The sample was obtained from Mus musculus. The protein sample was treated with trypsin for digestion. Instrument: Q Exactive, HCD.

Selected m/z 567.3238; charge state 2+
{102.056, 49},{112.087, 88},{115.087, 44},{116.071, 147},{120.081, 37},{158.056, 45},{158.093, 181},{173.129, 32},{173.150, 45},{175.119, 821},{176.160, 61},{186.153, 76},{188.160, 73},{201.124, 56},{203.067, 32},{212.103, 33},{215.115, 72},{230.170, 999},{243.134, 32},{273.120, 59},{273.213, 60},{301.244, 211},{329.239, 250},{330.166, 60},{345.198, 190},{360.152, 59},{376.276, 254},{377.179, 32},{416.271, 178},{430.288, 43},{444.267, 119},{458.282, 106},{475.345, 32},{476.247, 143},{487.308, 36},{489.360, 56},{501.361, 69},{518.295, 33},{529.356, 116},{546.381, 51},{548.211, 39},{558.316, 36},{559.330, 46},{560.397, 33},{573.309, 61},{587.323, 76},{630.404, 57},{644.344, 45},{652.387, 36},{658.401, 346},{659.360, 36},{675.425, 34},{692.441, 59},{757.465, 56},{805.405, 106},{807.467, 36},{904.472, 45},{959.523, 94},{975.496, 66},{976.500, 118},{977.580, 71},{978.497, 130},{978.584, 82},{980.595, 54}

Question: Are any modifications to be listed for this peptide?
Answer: Yes, modified as follows: a TMT 6/10/11-plex tag on the N-terminus and deamidation on Q4.

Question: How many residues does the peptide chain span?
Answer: The peptide has 8 residues.

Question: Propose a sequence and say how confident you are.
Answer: {"(+229.16)-VSIQ(+0.98)VSDR": "confident, 99%"}

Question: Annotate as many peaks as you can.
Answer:
imm R-NH3	112.087
y1-NH3	158.093
internal SI-CO	173.129
y1	175.119
internal SI	201.124
internal SD	203.067
intact tag	230.170
internal IQ(+0.98)	243.134
y2-NH3	273.120
a1	301.244
b1	329.239
internal SIQ(+0.98)	330.166
y3-NH3	360.152
y3	377.179
b2	416.271
y4	476.247
a3	501.361
b3	529.356
precursor-H2O^2+	558.316
a4	630.404
b4	658.401
b5	757.465
y7	805.405
b7	959.523

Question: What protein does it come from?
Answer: Titin (Ttn, A2ASS6), residues 8559 to 8566.